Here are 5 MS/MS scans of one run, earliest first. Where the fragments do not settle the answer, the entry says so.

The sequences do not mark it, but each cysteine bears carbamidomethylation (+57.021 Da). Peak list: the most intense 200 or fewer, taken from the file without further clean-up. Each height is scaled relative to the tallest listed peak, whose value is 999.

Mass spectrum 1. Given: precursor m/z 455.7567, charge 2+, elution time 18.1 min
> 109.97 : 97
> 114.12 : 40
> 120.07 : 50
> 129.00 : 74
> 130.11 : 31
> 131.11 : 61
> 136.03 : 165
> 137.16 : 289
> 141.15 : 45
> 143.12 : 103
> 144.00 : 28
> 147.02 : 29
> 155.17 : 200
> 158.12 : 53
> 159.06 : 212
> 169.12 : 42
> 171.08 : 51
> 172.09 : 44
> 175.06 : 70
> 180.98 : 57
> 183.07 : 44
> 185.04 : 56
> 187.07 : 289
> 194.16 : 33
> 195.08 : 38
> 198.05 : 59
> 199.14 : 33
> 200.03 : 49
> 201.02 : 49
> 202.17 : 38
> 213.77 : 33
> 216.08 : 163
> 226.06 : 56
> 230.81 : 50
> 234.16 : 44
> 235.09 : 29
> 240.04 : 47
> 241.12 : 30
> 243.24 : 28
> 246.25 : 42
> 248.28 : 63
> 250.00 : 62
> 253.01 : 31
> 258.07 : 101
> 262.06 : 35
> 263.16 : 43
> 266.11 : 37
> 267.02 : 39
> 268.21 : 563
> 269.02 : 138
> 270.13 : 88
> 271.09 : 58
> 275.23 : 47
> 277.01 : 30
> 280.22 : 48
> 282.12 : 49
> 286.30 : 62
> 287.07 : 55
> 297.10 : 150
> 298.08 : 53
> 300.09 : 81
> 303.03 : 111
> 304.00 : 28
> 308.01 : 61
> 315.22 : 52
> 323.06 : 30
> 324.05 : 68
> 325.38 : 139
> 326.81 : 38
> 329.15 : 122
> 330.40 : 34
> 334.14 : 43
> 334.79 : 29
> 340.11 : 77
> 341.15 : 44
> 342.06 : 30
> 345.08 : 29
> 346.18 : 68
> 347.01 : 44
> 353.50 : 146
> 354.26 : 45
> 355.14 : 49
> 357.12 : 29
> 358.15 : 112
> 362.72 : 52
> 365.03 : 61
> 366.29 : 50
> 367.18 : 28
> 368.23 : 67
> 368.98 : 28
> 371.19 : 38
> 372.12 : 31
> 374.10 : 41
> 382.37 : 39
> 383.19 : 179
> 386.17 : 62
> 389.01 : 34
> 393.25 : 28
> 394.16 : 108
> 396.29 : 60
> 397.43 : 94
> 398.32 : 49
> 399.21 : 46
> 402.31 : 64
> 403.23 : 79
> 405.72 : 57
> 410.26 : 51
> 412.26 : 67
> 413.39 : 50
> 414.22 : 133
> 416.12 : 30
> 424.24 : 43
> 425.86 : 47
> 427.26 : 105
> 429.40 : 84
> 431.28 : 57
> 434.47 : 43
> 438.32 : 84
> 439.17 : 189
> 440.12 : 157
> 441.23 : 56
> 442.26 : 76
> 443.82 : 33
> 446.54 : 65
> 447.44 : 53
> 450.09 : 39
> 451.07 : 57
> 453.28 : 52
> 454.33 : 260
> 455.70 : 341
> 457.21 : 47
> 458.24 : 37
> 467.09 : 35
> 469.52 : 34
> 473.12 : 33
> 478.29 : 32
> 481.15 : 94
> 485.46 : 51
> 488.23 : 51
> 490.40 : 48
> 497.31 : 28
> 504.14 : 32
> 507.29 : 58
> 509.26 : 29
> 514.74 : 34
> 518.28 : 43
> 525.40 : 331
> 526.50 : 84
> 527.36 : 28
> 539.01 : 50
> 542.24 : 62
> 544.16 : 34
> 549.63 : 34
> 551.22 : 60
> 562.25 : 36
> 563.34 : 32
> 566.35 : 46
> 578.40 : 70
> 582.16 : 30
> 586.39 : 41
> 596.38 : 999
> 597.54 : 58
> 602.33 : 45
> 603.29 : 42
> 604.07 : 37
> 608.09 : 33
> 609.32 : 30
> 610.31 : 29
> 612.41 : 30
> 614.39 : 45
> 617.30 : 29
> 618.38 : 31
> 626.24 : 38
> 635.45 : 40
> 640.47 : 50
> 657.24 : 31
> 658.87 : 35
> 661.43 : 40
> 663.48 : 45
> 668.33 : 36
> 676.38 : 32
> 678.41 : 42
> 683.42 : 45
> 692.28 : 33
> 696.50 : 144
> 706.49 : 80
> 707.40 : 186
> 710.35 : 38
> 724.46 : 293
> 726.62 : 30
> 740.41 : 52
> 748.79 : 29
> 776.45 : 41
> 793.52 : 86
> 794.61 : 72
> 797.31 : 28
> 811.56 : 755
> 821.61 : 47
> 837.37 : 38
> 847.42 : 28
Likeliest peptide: VSQAAADLK(+8) (secure)
Modified residues: a heavy SILAC label on K9
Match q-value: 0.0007
Measured neutral mass: 909.499 Da
Identified fragments: 137.16 y1-H2O | 155.17 y1 | 159.06 a2 | 169.12 b2-H2O | 187.07 b2 | 268.21 y2 | 297.10 b3-H2O | 315.22 b3 | 368.23 b4-H2O | 383.19 y3 | 439.17 b5-H2O | 525.40 y5 | 526.50 y5 isotope | 596.38 y6 | 597.54 y6 isotope | 707.40 y7-NH3 | 724.46 y7 | 811.56 y8

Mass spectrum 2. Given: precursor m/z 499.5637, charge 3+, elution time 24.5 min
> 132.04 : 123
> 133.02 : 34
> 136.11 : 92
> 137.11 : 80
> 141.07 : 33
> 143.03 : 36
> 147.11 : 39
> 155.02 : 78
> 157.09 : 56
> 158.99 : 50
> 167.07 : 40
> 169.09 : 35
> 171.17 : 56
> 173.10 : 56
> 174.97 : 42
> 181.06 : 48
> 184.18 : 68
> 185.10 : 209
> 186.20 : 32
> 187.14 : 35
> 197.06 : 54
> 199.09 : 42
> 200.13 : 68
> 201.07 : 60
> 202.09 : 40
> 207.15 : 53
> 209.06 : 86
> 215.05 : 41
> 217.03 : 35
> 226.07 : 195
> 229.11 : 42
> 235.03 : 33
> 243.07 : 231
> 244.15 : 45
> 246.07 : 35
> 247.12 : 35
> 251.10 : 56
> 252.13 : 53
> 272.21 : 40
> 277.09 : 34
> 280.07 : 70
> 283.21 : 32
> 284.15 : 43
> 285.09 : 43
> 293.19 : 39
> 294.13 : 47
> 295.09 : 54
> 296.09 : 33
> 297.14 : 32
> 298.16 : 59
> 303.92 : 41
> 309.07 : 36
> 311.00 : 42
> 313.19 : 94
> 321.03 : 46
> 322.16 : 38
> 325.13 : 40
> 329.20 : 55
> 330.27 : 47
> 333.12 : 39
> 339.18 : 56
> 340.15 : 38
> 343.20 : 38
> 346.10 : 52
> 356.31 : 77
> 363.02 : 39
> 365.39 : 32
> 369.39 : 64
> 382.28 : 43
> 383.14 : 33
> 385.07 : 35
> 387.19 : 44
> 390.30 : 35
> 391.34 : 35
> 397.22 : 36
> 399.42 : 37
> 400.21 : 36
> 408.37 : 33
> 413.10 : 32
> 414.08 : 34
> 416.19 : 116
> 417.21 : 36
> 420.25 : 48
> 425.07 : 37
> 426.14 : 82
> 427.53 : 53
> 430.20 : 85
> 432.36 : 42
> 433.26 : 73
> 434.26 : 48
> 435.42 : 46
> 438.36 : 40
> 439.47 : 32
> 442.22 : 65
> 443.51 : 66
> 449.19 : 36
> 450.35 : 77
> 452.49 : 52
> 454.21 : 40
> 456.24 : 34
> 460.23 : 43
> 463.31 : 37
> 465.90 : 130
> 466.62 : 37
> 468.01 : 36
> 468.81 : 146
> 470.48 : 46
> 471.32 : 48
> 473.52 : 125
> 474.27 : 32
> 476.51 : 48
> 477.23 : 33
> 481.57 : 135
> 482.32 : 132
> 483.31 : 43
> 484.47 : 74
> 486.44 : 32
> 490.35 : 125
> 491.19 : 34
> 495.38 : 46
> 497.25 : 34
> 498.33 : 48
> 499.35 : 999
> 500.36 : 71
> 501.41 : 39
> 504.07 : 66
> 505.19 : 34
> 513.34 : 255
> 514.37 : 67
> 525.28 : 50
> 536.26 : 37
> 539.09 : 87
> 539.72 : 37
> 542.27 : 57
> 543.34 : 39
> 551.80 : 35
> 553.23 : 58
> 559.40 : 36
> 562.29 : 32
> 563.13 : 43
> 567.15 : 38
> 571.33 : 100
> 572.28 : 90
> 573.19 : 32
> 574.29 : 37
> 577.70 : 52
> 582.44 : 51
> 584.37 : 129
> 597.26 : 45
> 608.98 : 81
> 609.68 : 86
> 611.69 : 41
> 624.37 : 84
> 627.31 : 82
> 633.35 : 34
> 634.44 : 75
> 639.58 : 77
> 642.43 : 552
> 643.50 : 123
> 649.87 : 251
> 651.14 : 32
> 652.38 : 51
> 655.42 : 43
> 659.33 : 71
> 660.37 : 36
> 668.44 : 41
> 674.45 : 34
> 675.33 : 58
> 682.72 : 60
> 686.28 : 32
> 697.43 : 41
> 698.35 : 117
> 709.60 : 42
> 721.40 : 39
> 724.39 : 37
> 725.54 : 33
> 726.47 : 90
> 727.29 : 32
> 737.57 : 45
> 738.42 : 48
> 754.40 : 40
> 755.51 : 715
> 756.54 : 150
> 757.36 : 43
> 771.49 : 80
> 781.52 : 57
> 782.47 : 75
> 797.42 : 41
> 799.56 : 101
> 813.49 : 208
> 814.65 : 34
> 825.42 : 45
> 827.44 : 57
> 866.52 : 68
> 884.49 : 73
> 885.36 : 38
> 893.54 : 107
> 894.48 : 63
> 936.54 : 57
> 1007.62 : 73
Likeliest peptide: TPMCAHCNQVIR(+10) (probable)
Modified residues: a heavy SILAC label on R12
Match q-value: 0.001
Protein's organism: Homo sapiens
Measured neutral mass: 1495.669 Da
Identified fragments: 185.10 y1 | 298.16 y2 | 313.19 y7+++ or b3-NH3 | 468.81 y7++ | 490.35 b4 | 491.19 b4 isotope | 584.37 y9++ | 639.58 y5 | 649.87 y10++ | 698.35 b6 or y11++ | 799.56 y6 | 936.54 y7 | 1007.62 y8

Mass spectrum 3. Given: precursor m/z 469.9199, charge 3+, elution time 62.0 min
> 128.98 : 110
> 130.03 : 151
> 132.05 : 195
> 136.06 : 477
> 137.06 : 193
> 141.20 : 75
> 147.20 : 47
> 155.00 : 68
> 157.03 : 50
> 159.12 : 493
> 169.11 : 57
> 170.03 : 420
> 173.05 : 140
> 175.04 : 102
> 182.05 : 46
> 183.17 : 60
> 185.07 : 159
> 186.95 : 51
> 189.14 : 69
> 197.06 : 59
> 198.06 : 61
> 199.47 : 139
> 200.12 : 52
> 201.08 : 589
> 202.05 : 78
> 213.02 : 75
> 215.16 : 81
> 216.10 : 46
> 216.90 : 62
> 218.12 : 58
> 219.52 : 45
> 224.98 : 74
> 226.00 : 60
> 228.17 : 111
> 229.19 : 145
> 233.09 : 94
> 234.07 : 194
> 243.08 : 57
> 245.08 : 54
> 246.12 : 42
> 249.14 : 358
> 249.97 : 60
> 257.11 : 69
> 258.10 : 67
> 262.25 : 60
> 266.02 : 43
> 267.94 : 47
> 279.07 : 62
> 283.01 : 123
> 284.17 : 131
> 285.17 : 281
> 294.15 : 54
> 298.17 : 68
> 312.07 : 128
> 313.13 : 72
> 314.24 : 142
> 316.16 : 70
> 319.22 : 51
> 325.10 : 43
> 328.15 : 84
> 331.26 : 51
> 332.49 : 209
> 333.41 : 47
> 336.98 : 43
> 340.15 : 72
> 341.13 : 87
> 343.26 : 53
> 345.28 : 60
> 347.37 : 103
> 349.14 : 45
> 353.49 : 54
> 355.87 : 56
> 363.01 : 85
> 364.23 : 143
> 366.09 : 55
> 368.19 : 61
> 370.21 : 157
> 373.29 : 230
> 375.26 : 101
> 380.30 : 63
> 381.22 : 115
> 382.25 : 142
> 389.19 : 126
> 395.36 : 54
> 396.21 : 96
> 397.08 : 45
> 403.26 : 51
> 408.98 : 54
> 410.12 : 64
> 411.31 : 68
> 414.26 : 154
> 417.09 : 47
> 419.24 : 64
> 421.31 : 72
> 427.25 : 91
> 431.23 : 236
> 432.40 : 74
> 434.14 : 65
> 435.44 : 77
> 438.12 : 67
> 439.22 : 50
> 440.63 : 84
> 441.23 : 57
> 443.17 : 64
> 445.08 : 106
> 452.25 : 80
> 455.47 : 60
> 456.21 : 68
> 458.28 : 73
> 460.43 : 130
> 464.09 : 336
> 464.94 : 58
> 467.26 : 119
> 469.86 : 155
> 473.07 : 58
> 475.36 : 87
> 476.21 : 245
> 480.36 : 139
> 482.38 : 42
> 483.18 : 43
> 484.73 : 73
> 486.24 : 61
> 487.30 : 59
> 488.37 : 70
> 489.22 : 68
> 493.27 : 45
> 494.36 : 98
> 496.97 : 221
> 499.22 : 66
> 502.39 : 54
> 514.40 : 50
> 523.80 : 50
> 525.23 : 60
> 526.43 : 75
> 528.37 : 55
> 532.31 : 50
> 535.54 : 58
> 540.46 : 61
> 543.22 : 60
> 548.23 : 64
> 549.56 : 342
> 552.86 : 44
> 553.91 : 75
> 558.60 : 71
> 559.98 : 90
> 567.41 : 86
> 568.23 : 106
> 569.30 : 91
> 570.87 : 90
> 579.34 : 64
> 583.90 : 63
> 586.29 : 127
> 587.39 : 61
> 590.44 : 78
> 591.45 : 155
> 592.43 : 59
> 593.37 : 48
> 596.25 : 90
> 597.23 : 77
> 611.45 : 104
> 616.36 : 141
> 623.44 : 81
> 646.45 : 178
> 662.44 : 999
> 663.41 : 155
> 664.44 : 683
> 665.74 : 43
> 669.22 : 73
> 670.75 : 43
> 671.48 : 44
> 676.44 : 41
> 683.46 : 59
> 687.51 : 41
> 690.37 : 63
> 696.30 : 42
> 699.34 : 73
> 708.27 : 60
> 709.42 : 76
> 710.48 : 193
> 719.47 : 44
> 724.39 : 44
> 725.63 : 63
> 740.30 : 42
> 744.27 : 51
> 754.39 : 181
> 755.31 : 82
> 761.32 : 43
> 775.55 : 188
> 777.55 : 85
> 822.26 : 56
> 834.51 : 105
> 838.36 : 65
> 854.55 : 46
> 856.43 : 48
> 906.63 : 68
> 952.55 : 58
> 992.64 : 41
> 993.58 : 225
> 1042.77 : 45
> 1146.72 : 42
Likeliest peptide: WDLSELPK(+8)FEK(+8) (secure)
Modified residues: a heavy SILAC label on K8 and a heavy SILAC label on K11
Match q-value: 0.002
Protein's organism: Homo sapiens
Measured neutral mass: 1406.738 Da
Identified fragments: 159.12 imm W | 284.17 y2 | 389.19 y6++ | 414.26 y3-NH3 | 431.23 y3 | 432.40 y3 isotope | 464.09 p-H2O+++ | 567.41 y4 | 611.45 y10++ | 664.44 y5 | 777.55 y6 | 906.63 y7 | 993.58 y8

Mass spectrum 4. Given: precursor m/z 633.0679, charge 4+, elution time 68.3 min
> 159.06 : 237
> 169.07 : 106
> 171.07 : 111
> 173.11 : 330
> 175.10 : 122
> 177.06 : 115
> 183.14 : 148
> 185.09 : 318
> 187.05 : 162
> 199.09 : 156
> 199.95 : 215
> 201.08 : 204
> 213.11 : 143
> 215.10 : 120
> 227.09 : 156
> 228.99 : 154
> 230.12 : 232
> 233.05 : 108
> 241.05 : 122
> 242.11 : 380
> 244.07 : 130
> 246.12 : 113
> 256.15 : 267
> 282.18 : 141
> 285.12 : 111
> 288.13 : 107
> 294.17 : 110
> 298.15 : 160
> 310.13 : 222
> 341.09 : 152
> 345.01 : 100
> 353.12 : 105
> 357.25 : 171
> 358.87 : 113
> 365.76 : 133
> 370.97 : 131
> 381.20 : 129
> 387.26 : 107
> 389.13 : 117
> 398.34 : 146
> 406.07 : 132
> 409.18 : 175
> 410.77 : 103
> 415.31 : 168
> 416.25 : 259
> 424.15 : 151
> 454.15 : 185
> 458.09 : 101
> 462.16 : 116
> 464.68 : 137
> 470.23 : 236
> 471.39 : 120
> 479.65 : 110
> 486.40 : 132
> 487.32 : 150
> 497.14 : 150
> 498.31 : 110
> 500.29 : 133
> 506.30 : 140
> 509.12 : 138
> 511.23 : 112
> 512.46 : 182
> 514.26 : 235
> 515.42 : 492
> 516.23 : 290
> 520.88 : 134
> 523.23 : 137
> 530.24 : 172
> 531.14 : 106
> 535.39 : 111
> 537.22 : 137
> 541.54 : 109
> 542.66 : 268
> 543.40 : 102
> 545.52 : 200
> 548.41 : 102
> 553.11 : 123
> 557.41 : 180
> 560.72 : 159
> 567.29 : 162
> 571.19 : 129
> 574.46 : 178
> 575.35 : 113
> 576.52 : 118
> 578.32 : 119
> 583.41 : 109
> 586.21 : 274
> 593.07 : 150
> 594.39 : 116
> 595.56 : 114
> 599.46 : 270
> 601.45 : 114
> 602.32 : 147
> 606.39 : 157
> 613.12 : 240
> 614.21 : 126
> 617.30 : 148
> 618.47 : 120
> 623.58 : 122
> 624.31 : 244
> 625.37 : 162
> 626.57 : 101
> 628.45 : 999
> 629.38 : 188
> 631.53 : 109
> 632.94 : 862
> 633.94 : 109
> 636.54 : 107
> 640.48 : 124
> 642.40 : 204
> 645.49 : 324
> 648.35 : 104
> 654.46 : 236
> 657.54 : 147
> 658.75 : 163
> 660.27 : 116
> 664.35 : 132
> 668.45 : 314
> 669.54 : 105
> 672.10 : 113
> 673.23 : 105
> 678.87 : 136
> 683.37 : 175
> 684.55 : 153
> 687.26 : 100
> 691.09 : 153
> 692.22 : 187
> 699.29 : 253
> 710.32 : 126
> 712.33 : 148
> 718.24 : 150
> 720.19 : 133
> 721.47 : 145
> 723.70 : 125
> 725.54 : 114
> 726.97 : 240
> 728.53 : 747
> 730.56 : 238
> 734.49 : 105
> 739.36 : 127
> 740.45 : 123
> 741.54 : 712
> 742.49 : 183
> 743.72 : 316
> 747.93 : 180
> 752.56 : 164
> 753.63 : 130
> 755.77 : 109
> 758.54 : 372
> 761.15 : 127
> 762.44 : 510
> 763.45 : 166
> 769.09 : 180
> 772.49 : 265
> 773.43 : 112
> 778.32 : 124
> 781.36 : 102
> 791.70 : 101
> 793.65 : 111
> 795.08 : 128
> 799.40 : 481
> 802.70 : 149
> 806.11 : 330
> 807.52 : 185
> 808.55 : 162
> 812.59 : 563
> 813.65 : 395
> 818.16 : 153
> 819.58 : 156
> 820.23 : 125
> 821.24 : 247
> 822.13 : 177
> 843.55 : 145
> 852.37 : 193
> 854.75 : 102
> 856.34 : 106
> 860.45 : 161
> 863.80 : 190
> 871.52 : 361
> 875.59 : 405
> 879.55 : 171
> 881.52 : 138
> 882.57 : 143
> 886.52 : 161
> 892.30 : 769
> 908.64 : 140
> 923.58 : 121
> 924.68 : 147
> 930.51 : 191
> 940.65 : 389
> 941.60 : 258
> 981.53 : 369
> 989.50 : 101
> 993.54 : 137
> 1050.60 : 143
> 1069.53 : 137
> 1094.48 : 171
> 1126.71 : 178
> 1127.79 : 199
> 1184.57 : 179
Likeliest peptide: VNFHFILFNNVDGHLYELDGR(+10) (secure)
Modified residues: a heavy SILAC label on R21
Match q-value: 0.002
Protein's organism: Homo sapiens
Measured neutral mass: 2528.242 Da
Identified fragments: 185.09 y1 | 242.11 y2 | 357.25 y3 | 593.07 y10++ | 599.46 y5 | 645.49 b5 | 758.54 b6 | 762.44 y6 | 763.45 y6 isotope | 871.52 b7 | 875.59 y7 | 1069.53 y9 | 1184.57 y10

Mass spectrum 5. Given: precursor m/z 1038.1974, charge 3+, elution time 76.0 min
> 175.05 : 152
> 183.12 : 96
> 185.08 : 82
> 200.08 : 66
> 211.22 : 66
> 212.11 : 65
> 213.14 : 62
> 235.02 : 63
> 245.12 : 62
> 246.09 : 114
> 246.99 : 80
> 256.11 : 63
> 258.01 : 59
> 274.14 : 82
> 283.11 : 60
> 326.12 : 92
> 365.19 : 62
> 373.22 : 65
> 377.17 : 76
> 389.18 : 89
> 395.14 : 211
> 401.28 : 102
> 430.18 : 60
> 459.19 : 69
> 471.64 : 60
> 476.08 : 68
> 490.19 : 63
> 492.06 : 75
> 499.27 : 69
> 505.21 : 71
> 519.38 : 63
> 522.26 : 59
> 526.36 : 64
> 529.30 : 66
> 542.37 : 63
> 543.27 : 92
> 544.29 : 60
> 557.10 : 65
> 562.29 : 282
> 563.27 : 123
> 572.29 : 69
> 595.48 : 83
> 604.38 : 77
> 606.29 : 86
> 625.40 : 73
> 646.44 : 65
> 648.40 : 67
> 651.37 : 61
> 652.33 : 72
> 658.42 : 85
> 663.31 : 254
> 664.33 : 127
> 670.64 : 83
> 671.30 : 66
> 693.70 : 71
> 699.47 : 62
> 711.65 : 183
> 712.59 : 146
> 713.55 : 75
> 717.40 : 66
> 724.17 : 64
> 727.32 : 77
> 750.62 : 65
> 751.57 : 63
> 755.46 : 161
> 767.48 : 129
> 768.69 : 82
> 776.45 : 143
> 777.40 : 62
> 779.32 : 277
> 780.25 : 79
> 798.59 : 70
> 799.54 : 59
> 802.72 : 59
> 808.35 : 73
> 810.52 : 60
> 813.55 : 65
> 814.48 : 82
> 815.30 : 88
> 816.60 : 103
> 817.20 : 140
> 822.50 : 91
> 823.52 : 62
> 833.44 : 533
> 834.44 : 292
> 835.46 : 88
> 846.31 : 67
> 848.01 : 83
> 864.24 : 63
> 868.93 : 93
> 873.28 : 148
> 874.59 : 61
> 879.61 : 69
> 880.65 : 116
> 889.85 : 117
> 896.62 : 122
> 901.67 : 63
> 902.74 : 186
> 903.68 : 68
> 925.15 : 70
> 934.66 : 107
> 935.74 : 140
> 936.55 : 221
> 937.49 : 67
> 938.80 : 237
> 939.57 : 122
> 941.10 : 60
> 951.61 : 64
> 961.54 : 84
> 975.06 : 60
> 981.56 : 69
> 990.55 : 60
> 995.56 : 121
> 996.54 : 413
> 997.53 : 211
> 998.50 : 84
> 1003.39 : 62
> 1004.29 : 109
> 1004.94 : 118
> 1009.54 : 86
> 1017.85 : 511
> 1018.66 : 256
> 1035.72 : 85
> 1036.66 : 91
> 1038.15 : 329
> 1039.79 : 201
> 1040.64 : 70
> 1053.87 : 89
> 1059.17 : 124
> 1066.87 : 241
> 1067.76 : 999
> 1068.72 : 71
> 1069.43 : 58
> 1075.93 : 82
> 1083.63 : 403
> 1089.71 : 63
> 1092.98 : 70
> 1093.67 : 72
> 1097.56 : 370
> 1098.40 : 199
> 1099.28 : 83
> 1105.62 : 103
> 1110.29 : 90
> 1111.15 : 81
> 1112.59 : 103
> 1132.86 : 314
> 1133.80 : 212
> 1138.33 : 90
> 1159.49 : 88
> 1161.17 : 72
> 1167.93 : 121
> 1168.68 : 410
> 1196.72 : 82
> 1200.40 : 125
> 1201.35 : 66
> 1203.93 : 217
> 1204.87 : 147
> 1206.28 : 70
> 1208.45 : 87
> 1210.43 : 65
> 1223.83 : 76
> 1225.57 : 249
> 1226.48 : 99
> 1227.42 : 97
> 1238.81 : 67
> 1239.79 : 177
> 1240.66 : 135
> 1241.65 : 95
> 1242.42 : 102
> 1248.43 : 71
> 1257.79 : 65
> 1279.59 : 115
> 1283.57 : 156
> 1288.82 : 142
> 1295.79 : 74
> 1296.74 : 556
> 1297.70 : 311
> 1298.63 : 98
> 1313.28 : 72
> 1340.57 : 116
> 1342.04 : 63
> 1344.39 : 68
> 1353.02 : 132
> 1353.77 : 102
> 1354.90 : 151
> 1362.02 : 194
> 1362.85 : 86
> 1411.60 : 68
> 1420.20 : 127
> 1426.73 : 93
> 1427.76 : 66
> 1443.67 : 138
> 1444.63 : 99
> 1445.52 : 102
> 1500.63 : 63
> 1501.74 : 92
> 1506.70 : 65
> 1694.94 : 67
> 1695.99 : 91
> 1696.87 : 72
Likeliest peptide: VSNSPSQAIEVVELASAFSLPICEGLTQR(+10) (outside chance)
Measured neutral mass: 3111.570 Da
Identified fragments: 185.08 y1 | 283.11 b3-H2O | 572.29 b6 | 873.28 y7 | 951.61 y17++ | 995.56 b10-H2O | 996.54 b10-NH3 | 997.53 b10-NH3 isotope | 1083.63 y9 | 1112.59 b11 | 1196.72 y10 | 1283.57 y11 | 1340.57 b13 | 1501.74 y13

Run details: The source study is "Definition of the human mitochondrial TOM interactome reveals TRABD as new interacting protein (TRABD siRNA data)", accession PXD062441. Species sampled: Homo sapiens. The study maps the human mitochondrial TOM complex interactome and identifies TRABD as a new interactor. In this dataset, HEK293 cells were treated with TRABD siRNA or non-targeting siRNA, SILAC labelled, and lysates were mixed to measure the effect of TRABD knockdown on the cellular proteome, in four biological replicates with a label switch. Sample conditions: strain: HEK293 Flp-In T-REx; material: whole cell lysate; medium: SILAC DMEM high glucose with 10% dialyzed FBS; time: 72 h after siRNA transfection; silac mix: TRABD siRNA versus non-targeting siRNA. Proteins were subjected to digestion with trypsin. MS/MS on Orbitrap Ascend, fragmentation by HCD. Fragments were measured at unit resolution, so match them within 0.5 m/z.